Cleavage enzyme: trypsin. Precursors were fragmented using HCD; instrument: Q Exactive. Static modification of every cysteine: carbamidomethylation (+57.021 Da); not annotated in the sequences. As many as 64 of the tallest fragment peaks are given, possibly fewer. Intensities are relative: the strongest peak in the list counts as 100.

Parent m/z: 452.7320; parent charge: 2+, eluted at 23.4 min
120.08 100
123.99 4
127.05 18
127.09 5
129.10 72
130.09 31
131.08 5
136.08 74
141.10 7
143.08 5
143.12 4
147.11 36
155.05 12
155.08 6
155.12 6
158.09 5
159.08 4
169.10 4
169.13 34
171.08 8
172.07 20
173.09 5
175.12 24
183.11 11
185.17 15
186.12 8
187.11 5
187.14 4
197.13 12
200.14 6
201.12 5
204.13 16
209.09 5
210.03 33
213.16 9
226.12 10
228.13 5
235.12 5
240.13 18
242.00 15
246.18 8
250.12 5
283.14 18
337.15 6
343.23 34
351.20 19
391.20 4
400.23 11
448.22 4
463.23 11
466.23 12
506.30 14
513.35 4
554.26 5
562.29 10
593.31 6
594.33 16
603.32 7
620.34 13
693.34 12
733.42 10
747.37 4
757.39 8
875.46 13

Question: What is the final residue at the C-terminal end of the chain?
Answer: Lysine, K.

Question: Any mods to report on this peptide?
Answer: Modifications to report: none.

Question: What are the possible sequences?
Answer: FYKDFGK (99%)

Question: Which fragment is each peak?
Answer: Imm-F 120.08, y1-H2O 129.10, y1-NH3 130.09, Imm-Y 136.08, y1 147.11, y2-H2O 186.12, y2-NH3 187.11, y2 204.13, a2 283.14, y3 351.20, int(KDF) 391.20, y4-H2O 448.22, y4 466.23, b4 554.26, y5 594.33, y6 757.39

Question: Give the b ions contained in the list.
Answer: b4.

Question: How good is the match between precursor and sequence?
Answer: The calculated m/z is 452.7318, so the error is +0.4 ppm.

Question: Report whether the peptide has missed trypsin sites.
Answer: 1, after K3.